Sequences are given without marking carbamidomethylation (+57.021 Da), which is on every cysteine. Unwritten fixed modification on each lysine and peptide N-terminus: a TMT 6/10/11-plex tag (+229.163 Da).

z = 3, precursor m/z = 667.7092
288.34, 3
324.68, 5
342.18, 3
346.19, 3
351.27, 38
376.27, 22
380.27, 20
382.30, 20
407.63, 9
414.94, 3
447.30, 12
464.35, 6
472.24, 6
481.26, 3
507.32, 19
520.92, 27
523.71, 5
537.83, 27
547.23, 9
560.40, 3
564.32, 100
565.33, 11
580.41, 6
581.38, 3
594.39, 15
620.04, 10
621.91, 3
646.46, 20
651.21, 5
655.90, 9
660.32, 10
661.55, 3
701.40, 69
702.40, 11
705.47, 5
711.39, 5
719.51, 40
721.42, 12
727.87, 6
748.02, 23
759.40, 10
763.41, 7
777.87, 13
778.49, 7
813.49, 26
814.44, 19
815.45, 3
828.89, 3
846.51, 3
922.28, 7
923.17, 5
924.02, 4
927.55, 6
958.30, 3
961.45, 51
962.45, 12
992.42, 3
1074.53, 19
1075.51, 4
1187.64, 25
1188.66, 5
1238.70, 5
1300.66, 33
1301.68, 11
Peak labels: 376.27 [y1 +K], 507.32 [y2 +M], 564.32 [y3 +G], 701.40 [y4 +H], 351.27 [y4++], 814.44 [y5 +I], 407.63 [y5++], 927.55 [y6 +L], 464.35 [y6++], 520.92 [y7++ +I], 621.91 [y9++ +SD], 727.87 [y11++ +LV], 828.89 [y13++ +SD], 547.23 [b3 +DSD], 660.32 [b4 +L], 759.40 [b5 +V], 846.51 [b6 +S], 961.45 [b7 +D], 481.26 [b7++], 1074.53 [b8 +I], 537.83 [b8++], 1187.64 [b9 +L], 594.39 [b9++], 1300.66 [b10 +I], 719.51 [b11++ +H], 748.02 [b12++ +G], 813.49 [b13++ +M], 472.24 [b7-H2O++], 565.33 [y3 13C], 702.40 [y4 13C], 815.45 [y5 13C], 962.45 [b7 13C], 1075.51 [b8 13C], 1188.66 [b9 13C], 1301.68 [b10 13C]
Candidate peptides:
#1 DSDLVSDILIHGMK (prob. 0.99)
Modified residues: only the fixed ones; Elemental formula: C82[13C]8H151N19[15N]2O27S; Explained intensity: 77%; Bond coverage: 12 of 13; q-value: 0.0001; Source protein: DIS3-like exonuclease 1 (DIS3L, Q8TF46); Position in protein: 270-283; Taxon: Homo sapiens; Precursor neutral mass: 2000.106 Da

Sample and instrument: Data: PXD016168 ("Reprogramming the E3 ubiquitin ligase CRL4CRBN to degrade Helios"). Species of origin: Homo sapiens. Digested with trypsin. Instrument: Orbitrap Fusion Lumos (fragmentation by CID). Fragment tolerance: 0.5 m/z.